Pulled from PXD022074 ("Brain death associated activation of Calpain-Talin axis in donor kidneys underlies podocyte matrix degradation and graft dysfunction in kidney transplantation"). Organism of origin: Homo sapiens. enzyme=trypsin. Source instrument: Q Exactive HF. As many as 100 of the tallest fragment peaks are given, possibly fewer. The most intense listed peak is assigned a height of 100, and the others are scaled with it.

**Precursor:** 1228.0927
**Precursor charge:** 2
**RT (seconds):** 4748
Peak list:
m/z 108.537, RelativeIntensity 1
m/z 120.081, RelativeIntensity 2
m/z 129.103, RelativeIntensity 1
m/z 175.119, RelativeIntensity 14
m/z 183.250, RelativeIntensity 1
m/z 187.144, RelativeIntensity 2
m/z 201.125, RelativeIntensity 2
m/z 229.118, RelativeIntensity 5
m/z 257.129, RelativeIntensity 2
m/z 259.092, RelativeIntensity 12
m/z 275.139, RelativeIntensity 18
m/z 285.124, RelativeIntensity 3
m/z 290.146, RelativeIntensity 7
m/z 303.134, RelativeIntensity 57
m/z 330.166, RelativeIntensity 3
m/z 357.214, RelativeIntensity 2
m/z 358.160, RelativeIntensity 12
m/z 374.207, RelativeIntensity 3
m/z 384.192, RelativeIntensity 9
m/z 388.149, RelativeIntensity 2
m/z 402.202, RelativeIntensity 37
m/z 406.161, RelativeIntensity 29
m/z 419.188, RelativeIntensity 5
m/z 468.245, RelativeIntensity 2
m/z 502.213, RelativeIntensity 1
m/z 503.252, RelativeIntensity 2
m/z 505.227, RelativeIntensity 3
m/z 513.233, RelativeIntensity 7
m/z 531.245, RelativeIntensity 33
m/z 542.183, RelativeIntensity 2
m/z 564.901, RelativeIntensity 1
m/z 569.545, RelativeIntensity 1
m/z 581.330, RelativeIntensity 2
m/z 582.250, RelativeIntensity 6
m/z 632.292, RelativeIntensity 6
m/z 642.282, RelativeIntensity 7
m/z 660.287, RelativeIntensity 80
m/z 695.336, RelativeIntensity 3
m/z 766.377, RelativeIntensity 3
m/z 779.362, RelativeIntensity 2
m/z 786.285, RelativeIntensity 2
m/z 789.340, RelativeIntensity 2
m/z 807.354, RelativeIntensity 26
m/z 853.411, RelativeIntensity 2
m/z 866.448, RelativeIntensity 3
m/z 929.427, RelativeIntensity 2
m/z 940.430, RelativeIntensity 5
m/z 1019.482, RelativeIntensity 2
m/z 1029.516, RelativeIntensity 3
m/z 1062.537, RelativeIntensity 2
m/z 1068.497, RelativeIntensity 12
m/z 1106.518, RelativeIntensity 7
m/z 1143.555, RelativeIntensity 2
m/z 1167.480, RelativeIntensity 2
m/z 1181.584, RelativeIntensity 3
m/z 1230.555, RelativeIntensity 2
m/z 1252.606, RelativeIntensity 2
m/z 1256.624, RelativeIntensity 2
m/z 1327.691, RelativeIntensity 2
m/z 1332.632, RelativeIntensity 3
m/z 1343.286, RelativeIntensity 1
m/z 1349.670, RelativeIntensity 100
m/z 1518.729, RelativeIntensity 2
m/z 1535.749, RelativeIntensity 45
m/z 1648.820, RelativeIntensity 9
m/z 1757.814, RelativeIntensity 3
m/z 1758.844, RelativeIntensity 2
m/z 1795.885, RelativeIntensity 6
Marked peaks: y(1) +R 175.119 | y(2) +D 290.146 | y(3) +E 419.188 | y(4) +Y 582.250 | y(5) +L 695.336 | y(6) +A 766.377 | y(7) +S 853.411 | y(8) +S 940.430 | y(9) +Q 1068.497 | y(10) +I 1181.584 | y(11) +A 1252.606 | y(12) +P 1349.670 | y(13) +W 1535.749 | y(14) +I 1648.820 | y(15) +F 1795.885 | b(2) +(+26)-EF 303.134 | b(3) +V 402.202 | b(4) +E 531.245 | b(5) +E 660.287 | b(6) +F 807.354 | b(8) +IW 1106.518 | y(12)-NH3 1332.632 | y(13)-NH3 1518.729 | b(2)-H2O 285.124 | b(3)-H2O 384.192 | b(4)-H2O 513.233 | b(5)-H2O 642.282 | b(6)-H2O 789.340 | a(2) 275.139 | a(3) 374.207 | a(4) 503.252 | a(5) 632.292 | a(6) 779.362 | int VE-CO 201.125 | int VE 229.118 | int EE 259.092 | int VEE 358.160 | int EEF-H2O 388.149 | int EEF 406.161 | int FVEE 505.227 | immonium F 120.081
Interpretation: (+26)-EFVEEFIWPAIQSSALYEDR (90%)
Monoisotopic mass: 2454.1743 Da; Precursor mass error: -1.4 ppm; Intensity explained: 92%; Cleavages seen: 18 of 19; Source protein: Argininosuccinate synthase (ASS1, P00966); Location: 67-86; Taxon: Homo sapiens; Precursor neutral mass: 2454.171 Da